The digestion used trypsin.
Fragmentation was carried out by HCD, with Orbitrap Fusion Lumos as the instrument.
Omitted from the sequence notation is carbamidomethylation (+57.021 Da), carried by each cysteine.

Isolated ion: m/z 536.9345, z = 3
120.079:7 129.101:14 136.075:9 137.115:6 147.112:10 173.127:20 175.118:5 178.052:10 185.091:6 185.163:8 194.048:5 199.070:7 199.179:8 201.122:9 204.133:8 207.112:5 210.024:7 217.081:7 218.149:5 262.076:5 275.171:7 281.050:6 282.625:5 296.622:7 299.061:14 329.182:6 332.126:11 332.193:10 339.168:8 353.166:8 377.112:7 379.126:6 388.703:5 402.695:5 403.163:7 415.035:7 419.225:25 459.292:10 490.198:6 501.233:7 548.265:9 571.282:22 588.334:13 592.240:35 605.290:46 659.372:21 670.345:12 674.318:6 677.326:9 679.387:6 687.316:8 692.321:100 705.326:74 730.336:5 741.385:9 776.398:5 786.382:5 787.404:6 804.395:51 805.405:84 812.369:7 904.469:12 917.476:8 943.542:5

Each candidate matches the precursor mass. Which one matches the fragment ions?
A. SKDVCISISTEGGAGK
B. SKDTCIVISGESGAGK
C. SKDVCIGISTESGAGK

B - SKDTCIVISGESGAGK. A count of matched b and y ions gives 4 for A, 17 for B and 6 for C.

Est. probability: 99%
Interpreted peaks: y(1)-H2O 129.101; y(1) 147.112; internal-IS-CO 173.127; internal-DT-H2O 199.070; internal-IS 201.122; y(2) 204.133; internal-DT 217.081; y(3) 275.171; b(5)++ 296.622; y(4) 332.193; b(6)++ 353.166; internal-DTC 377.112; b(7)++ 402.695; y(5) 419.225; internal-DTCI 490.198; y(6) 548.265; b(5) 592.240; y(7) 605.290; y(8)-H2O 674.318; a(6) 677.326; b(6)-H2O 687.316; y(8) 692.321; b(6) 705.326; a(7) 776.398; b(7)-H2O 786.382; y(9)-H2O 787.404; b(7) 804.395; y(9) 805.405; y(10) 904.469; b(8) 917.476